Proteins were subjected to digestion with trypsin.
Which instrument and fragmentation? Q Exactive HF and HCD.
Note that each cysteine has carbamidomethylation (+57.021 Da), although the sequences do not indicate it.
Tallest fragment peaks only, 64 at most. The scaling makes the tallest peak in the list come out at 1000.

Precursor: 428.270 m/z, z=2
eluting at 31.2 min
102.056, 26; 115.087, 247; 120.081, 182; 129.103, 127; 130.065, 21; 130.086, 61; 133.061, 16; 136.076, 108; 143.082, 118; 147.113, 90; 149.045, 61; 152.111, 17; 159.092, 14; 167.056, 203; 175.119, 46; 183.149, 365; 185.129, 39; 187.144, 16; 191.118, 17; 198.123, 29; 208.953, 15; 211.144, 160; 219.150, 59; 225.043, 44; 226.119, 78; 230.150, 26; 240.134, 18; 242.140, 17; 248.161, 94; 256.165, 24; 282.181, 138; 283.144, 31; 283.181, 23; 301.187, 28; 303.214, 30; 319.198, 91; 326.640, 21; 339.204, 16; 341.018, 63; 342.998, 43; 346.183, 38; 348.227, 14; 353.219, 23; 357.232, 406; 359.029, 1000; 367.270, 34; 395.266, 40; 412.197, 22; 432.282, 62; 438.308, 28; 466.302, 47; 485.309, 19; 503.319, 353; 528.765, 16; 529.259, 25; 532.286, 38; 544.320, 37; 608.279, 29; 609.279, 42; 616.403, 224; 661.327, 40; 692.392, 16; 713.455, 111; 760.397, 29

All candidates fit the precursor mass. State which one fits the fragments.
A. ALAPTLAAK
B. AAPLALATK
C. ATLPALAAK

Answer B: AAPLALATK. How many b and y ions does each candidate match? 5 for A, 11 for B and 1 for C.

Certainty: confident
Marked peaks:
147.113,y1
248.161,y2
319.198,y3
432.282,y4
503.319,y5
616.403,y6
713.455,y7
357.232,y7++
143.082,b2
240.134,b3
353.219,b4
129.103,y1-H2O
130.086,y1-NH3
230.150,y2-H2O
301.187,y3-H2O
485.309,y5-H2O
348.227,y7-H2O++
115.087,a2
256.165,int(ALA)
282.181,int(APL)
395.266,int(PLAL)
466.302,int(PLALA)
Probable co-eluting peptide: LPQWVENDRK (3+, m/z 428.90): b2 211.144, y2 303.214, b3 339.204, y4 532.286, y5 661.327, y6 760.397